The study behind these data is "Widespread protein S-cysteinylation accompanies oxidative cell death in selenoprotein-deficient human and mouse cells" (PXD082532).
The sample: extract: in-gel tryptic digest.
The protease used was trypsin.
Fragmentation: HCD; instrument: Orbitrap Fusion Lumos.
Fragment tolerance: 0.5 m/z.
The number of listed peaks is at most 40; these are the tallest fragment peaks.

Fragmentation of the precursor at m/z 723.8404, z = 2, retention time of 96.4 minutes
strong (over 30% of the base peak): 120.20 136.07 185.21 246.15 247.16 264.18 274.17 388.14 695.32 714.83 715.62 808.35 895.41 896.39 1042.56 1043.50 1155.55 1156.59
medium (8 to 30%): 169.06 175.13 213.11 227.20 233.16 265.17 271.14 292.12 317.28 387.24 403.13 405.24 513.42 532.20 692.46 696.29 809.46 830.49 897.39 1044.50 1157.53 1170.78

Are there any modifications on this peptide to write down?
Yes. Modification list: N-ethylmaleimide on C9.

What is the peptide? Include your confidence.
{"QYLFSLYEC[Nethylmaleimide]R": 0.99}

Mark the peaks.
175.13 y1 +R, 403.13 y2 +C[Nethylmaleimide], 532.20 y3 +E, 695.32 y4 +Y, 808.35 y5 +L, 895.41 y6 +S, 1042.56 y7 +F, 1155.55 y8 +L, 292.12 b2 +QY, 405.24 b3 +L, 274.17 b2-H2O, 387.24 b3-H2O, 388.14 b3-NH3, 264.18 a2, 714.83 precursor-H2O(2+), 120.20 F immonium, 136.07 Y immonium, 696.29 y4 iso1, 809.46 y5 iso1, 1043.50 y7 iso1, 1156.59 y8 iso1

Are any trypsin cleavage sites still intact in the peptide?
None present.

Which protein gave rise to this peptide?
26S proteasome non-ATPase regulatory subunit 6 (PSMD6, Q15008, Homo sapiens), residues 258 to 267 (not unique: other genes encoding it, 1).

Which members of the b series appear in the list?
b2 and b3.